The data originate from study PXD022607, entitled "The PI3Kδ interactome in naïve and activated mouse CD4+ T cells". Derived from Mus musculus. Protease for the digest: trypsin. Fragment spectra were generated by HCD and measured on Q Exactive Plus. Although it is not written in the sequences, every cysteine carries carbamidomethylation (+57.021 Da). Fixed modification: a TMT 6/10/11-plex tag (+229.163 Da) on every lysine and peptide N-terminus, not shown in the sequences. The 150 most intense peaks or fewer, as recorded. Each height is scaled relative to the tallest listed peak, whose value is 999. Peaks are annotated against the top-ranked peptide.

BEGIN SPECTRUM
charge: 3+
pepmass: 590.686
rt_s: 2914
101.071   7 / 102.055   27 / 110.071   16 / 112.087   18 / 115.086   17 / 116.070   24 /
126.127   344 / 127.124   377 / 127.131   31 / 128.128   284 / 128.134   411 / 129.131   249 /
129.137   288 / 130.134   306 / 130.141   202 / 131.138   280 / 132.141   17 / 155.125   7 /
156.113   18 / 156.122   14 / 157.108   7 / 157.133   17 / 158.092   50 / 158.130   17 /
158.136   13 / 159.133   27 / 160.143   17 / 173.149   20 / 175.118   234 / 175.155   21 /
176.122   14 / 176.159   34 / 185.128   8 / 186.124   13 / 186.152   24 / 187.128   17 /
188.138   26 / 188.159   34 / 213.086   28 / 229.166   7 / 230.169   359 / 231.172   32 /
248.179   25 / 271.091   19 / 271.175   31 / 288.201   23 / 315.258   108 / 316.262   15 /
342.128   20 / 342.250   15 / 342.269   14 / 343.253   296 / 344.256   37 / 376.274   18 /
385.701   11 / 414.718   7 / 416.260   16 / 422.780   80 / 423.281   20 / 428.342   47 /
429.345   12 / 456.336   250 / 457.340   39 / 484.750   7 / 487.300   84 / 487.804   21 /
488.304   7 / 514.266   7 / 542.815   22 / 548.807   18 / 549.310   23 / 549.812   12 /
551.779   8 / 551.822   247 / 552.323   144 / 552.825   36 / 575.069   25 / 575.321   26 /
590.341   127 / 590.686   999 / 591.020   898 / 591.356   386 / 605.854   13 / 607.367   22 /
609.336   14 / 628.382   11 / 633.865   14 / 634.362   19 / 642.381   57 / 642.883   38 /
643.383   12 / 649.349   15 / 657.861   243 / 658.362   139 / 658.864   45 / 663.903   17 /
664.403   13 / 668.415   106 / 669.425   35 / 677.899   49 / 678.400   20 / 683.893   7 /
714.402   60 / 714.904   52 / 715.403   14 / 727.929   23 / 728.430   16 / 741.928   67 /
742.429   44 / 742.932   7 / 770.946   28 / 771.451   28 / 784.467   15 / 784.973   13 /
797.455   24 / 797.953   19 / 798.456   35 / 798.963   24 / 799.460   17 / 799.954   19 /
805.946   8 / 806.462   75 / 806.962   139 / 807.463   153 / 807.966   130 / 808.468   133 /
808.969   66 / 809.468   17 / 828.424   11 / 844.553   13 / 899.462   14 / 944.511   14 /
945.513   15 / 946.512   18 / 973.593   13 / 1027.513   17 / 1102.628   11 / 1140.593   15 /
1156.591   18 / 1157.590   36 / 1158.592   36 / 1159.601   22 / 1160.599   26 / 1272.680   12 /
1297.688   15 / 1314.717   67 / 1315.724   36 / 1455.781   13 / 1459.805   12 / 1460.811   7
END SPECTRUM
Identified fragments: [(175.118, "y1 +R"), (288.201, "y2 +L"), (416.260, "y3 +Q"), (487.300, "y4 +A"), (844.553, "y5 +K"), (422.780, "y5++"), (973.593, "y6 +E"), (1102.628, "y7 +E"), (551.822, "y7++"), (609.336, "y8++ +D"), (1314.717, "y9 +P"), (657.861, "y9++"), (714.402, "y10++ +I"), (343.253, "b1 +L"), (456.336, "b2 +I"), (668.415, "b4 +PD"), (797.455, "b5 +E"), (642.381, "b7++ +EK"), (677.899, "b8++ +A"), (741.928, "b9++ +Q"), (157.108, "y1-H2O"), (158.092, "y1-NH3"), (271.175, "y2-NH3"), (542.815, "y7-H2O++"), (1297.688, "y9-NH3"), (649.349, "y9-NH3++"), (633.865, "b7-NH3++"), (315.258, "a1"), (428.342, "a2"), (590.686, "precursor+++"), (213.086, "int. PD"), (342.128, "int. PDE"), (828.424, "int. PDEEK"), (899.462, "int. PDEEKA"), (101.071, "imm. Q"), (102.055, "imm. E"), (112.087, "imm. R-NH3"), (230.169, "cleaved tag"), (126.127, "reporter"), (127.124, "reporter"), (127.131, "reporter"), (128.128, "reporter"), (128.134, "reporter"), (129.131, "reporter"), (129.137, "reporter"), (130.134, "reporter"), (130.141, "reporter"), (131.138, "reporter"), (132.141, "reporter isotope"), (176.122, "y1 isotope"), (231.172, "cleaved tag isotope"), (316.262, "a1 isotope"), (344.256, "b1 isotope"), (423.281, "y5++ isotope"), (429.345, "a2 isotope"), (457.340, "b2 isotope"), (488.304, "y4 isotope"), (552.323, "y7++ isotope"), (552.825, "y7++ 2nd isotope"), (591.020, "precursor+++ isotope"), (591.356, "precursor+++ 2nd isotope"), (634.362, "b7-NH3++ isotope"), (642.883, "b7++ isotope"), (643.383, "b7++ 2nd isotope"), (658.362, "y9++ isotope"), (658.864, "y9++ 2nd isotope"), (669.425, "b4 isotope"), (678.400, "b8++ isotope"), (714.904, "y10++ isotope"), (715.403, "y10++ 2nd isotope"), (742.429, "b9++ isotope"), (742.932, "b9++ 2nd isotope"), (1315.724, "y9 isotope")]
Sequence: LIPDEEKAQLR
How sure: firm, 99%
Mods: only the fixed ones; Matched intensity: 81%; Bonds covered: 10 of 10; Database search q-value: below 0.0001; Order not shown by the fragments: none